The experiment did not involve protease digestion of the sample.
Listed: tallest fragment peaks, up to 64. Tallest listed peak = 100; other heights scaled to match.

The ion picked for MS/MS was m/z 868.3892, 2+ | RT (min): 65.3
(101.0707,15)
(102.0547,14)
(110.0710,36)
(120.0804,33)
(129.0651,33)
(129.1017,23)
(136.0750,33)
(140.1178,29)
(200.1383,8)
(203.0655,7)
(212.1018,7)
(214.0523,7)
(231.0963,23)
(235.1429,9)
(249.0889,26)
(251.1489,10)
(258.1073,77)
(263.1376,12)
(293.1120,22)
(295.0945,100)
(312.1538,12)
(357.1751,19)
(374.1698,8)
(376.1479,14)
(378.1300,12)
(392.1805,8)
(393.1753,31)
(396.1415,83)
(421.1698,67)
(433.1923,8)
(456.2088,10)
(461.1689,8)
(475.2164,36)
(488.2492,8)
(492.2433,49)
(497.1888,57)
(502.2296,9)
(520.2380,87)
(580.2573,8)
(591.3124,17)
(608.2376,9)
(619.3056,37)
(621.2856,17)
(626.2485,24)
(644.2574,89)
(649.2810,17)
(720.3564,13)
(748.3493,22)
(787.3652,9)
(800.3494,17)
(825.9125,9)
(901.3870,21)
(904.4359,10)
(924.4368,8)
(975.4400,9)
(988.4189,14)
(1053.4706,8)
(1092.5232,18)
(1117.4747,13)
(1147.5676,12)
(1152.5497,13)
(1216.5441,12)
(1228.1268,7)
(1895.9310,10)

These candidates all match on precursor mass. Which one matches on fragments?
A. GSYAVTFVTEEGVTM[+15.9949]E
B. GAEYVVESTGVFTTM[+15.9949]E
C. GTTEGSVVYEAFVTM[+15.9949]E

B fits best.

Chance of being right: 0.99
Peaks accounted for: 101.07 (a2+); 102.05 (imm E); 120.08 (imm F); 129.07 (b2+); 136.08 (imm Y); 231.10 (y2-CH4SO+); 235.14 (internal YV-CO); 249.09 (internal TM[+15.9949]); 258.11 (b3+); 263.14 (internal YV); 293.11 (internal EY); 295.09 (y2+); 374.17 (internal EYV-H2O); 378.13 (y3-H2O+); 392.18 (internal EYV); 393.18 (a4+); 396.14 (y3+); 421.17 (b4+); 433.19 (y4-CH4SO+); 492.24 (a5+); 497.19 (y4+); 502.23 (b5-H2O+); 520.24 (b5+); 580.26 (y5-CH4SO+); 591.31 (a6+); 619.31 (b6+); 626.25 (y5-H2O+); 644.26 (y5+); 720.36 (a7+); 748.35 (b7+); 800.35 (y7+); 901.39 (y8+); 975.44 (b10-H2O+); 988.42 (y9+); 1053.47 (y10-CH4SO+); 1092.52 (b11+); 1117.47 (y10+); 1216.54 (y11+)